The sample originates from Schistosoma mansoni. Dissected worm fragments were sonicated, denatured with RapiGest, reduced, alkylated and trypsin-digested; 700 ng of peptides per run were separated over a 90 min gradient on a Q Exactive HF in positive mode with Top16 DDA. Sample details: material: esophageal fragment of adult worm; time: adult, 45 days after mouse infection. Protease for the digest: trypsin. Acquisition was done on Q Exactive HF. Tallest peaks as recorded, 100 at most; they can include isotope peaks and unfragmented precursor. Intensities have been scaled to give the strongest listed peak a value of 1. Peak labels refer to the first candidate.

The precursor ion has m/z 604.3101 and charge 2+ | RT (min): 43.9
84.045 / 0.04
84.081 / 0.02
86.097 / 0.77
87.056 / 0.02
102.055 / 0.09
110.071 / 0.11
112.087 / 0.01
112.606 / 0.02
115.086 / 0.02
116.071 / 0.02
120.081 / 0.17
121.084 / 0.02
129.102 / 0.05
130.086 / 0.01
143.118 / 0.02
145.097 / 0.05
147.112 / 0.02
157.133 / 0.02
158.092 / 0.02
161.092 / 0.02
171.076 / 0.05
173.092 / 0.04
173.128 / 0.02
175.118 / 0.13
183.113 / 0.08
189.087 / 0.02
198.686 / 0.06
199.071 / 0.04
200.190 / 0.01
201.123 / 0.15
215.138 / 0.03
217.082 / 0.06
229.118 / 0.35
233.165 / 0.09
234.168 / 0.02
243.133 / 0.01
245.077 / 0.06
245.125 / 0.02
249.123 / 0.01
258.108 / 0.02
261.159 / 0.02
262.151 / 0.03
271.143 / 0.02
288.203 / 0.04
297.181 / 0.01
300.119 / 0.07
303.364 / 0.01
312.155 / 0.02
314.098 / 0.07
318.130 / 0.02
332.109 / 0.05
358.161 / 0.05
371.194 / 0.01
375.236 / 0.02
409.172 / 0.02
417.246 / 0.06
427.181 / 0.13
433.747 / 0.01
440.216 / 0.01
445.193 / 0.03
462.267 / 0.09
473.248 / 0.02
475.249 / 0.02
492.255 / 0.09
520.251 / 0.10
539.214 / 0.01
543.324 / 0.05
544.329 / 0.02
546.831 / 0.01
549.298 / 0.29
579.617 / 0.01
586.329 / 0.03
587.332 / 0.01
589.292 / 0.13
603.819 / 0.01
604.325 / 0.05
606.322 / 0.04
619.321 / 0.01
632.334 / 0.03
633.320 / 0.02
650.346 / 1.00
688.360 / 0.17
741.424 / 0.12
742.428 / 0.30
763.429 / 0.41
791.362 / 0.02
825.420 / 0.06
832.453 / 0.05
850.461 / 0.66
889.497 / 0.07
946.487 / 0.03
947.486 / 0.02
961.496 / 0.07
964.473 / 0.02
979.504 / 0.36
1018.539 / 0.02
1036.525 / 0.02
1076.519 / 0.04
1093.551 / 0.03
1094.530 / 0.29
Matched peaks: y1+ +R (175.12); y2+ +S (262.15); y3+ +L (375.24); y4+ +S (462.27); y5+ +S (549.30); y6+ +T (650.35); y7+ +I (763.43); y8+ +S (850.46); y9+ +E (979.50); y10+ +D (1094.53); b2+ +LD (229.12); b3+ +E (358.16); b4+ +S (445.19); y1-NH3+ (158.09); y2-NH3+ (245.13); y6-H2O+ (632.33); y6-NH3+ (633.32); y8-H2O+ (832.45); y9-H2O+ (961.50); y10-H2O+ (1076.52); b4-H2O+ (427.18); a2+ (201.12); int TS-CO (161.09); int TS-H2O (171.08); int TS (189.09); int ES-H2O (199.07); int IT (215.14); int ES (217.08); int DE (245.08); int DES-H2O (314.10); int DES (332.11); immonium E-H2O (84.05); immonium L/I (86.10); immonium E (102.06); immonium R-NH3 (112.09)
Best match: LDESITSSLSR, firm
Molecular formula: C49H86N14O21; Share of listed intensity explained: 67%; Bonds covered: 10 of 10; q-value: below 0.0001; Neutral mass: 1206.606 Da; Residues the ladder does not order: none